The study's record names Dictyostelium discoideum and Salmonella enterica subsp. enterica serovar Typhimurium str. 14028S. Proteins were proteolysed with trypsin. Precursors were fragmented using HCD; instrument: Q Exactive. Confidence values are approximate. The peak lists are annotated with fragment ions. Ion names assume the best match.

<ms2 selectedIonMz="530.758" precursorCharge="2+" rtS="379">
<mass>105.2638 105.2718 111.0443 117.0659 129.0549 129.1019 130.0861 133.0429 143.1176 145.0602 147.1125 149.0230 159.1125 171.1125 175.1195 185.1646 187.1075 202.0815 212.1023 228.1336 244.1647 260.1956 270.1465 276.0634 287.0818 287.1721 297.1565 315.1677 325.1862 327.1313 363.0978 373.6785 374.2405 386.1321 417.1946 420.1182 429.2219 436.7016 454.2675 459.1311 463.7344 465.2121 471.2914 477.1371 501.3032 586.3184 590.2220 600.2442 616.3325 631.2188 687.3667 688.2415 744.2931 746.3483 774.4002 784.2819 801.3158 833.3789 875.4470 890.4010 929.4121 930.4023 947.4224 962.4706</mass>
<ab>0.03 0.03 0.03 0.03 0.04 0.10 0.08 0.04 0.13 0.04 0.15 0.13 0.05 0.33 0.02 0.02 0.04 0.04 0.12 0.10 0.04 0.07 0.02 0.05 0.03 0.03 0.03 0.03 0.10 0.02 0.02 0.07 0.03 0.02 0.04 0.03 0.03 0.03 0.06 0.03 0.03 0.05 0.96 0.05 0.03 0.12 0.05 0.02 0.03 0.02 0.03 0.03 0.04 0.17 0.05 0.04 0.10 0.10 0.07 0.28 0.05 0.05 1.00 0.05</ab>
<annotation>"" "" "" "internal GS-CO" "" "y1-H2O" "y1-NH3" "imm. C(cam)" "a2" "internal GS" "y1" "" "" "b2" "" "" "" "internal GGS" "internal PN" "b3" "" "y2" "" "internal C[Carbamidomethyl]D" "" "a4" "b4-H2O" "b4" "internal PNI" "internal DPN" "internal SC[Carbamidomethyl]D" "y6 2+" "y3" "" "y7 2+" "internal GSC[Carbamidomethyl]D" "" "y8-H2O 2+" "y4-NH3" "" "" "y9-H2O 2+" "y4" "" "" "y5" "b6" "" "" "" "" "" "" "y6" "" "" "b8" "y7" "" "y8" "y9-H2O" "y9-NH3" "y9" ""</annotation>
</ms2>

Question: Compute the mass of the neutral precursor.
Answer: Neutral mass: 1059.501 Da; formula: (m/z − 1.00728) × 2.

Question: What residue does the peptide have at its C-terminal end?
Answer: K, that is, lysine.

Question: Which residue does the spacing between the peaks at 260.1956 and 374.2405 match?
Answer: With a residue mass of 114.0429, asparagine (N) matches the gap of 114.0449.

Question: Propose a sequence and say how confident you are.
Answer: IGGSC[Carbamidomethyl]DPNIK [secure, 99%]
Likely interfering peptide: VSTSADIGSPK (2+), giving b2 187.1075, y2 244.1647, y5 501.3032, y6 616.3325, y7 687.3667, y8 774.4002, y9 875.4470, y10 962.4706